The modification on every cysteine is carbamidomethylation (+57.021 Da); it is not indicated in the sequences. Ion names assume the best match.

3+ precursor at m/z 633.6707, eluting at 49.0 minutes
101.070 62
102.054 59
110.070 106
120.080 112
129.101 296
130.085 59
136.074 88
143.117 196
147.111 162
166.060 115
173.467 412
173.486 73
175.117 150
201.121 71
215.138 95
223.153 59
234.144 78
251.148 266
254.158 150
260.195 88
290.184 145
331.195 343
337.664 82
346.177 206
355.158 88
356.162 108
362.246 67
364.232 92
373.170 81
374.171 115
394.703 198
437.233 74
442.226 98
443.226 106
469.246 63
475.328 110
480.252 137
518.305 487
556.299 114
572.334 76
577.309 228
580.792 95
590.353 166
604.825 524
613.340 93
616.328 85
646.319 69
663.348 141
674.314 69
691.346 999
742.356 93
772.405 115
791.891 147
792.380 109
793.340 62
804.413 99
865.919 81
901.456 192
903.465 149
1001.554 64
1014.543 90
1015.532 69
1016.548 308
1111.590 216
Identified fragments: 147.11: y1 +K | 234.14: y2 +S | 331.20: y3 +P | 572.33: y5 +LQ | 772.41: y7 +AE | 901.46: y8 +E | 1014.54: y9 +I | 1111.59: y10 +P | 556.30: y10++ | 604.83: y11++ +P | 254.16: b2 +PR | 480.25: b4 +PE | 577.31: b5 +P | 691.35: b6 +N | 346.18: b6++ | 394.70: b7++ +P | 443.23: b8++ +P | 129.10: y1-H2O | 130.09: y1-NH3 | 442.23: y4-NH3 | 674.31: b6-NH3 | 337.66: b6-NH3++ | 663.35: a6 | 437.23: int PPIE | 101.07: imm. Q | 102.05: imm. E
Assignment: PRPEPNPPIEAELQPSK 99%
PTMs: none
Calculated monoisotopic mass: 1897.9898 Da
Mass error: +0.3 ppm
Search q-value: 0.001
Protein match: NADH dehydrogenase [ubiquinone] 1 alpha subcomplex subunit 8 (H4Q32_022584, A0ABQ8MAV1)
Protein positions: 139-155
Taxon: Labeo rohita
Neutral mass: 1897.990 Da
Residues whose order the peaks leave open: P1-R2, P3-E4, A11-E12, L13-Q14

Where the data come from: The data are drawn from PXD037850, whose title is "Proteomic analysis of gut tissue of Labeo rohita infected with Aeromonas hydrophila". Organism of origin: Labeo rohita. Recorded for this sample: material: intestine tissue; treatment: vehicle (PBS injection); time: 48 hours post infection. The proteins underwent trypsin digestion. Tandem mass spectra were obtained on Orbitrap Fusion by means of HCD fragmentation.